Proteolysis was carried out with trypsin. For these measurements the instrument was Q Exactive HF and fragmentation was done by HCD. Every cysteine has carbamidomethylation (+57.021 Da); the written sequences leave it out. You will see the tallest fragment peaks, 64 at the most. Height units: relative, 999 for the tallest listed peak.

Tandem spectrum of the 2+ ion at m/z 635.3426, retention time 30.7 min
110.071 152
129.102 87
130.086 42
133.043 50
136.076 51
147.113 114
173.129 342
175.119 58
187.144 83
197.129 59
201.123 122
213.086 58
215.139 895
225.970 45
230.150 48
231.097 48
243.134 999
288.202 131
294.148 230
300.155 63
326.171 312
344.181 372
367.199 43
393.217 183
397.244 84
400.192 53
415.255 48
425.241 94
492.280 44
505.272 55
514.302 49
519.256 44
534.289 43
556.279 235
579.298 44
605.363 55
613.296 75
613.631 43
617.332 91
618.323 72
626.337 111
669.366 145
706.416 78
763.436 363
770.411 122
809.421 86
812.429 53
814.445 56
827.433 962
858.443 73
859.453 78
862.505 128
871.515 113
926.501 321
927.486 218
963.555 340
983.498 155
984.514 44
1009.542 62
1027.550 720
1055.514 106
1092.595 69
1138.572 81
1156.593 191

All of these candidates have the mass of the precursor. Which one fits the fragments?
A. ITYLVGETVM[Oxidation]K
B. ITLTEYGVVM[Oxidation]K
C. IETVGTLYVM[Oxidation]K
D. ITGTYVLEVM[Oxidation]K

IETVGTLYVM[Oxidation]K, candidate C. Matched b and y ions stand at 5 for A, 6 for B, 12 for C and 5 for D.

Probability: 99%
Identified fragments: y1-H2O (129.102), y1-NH3 (130.086), immonium Y (136.076), y1 (147.113), TV-CO internal (173.129), TV internal (201.123), ET-H2O internal (213.086), a2 (215.139), y2-CH4SO (230.150), ET internal (231.097), b2 (243.134), y2 (294.148), b3-H2O (326.171), b3 (344.181), y3 (393.217), b4-H2O (425.241), y4-CH4SO (492.280), y9-H2O^2+ (505.272), y4 (556.279), y5-CH4SO (605.363), prec-H2O^2+ (626.337), y5 (669.366), y6-CH4SO (706.416), y7-CH4SO (763.436), y6 (770.411), y7-H2O (809.421), y7 (827.433), b8-H2O (859.453), y8-CH4SO (862.505), y8 (926.501), y9-CH4SO (963.555), y9-H2O (1009.542), y9 (1027.550), y10-CH4SO (1092.595), y10-H2O (1138.572), y10 (1156.593)